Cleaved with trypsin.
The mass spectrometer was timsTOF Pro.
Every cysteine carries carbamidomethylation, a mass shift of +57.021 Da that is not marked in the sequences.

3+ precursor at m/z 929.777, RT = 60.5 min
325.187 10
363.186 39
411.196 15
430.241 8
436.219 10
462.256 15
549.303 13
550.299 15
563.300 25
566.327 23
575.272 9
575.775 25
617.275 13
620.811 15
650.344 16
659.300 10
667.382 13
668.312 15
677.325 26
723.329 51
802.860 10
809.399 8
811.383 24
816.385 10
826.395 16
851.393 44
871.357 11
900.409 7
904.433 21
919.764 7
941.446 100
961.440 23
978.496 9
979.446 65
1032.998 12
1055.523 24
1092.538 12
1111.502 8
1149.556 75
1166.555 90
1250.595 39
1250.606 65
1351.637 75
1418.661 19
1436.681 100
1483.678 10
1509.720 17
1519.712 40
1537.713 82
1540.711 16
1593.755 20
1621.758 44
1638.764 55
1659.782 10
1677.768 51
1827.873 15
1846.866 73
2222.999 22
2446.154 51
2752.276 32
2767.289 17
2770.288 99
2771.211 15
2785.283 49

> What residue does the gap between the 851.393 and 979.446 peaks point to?
The separation is 128.053, consistent with glutamine (Q) at residue mass 128.059.

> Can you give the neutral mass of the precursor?
It comes to 2786.309 Da, via (m/z − 1.00728) × 3.

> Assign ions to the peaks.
{"y3+": 363.186, "y4+": 462.256, "y5+": 563.300, "y6+": 723.329, "y7+": 851.393, "y8+": 979.446, "y9+": 1092.538, "y10+": 1149.556, "y10++": 575.272, "y11+": 1250.606, "y12+": 1436.681, "y14+": 1621.758, "y14++": 811.383, "y16+": 1846.866, "y19++": 1111.502, "b3+": 325.187, "b5+": 566.327, "b6+": 667.382, "b8+": 941.446, "b10+": 1166.555, "b12+": 1351.637, "b13+": 1537.713, "b14+": 1638.764, "y8-H2O+": 961.440, "y12-H2O+": 1418.661, "y14-NH3++": 802.860, "b4-NH3+": 436.219, "b5-NH3+": 549.303, "b6-NH3+": 650.344, "b7-H2O+": 809.399, "b13-H2O+": 1519.712, "b15-H2O+": 1677.768, "a13+": 1509.720, "int. PQGQ": 411.196}

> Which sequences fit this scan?
1. QPVQITCNPQGQWTGIQQCTVSEK (confidence 0.99)

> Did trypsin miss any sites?
No missed sites.

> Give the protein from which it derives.
Complement system-related protein CFH3 (A0A5Q2U827, Cyprinus carpio), residues 305 to 328.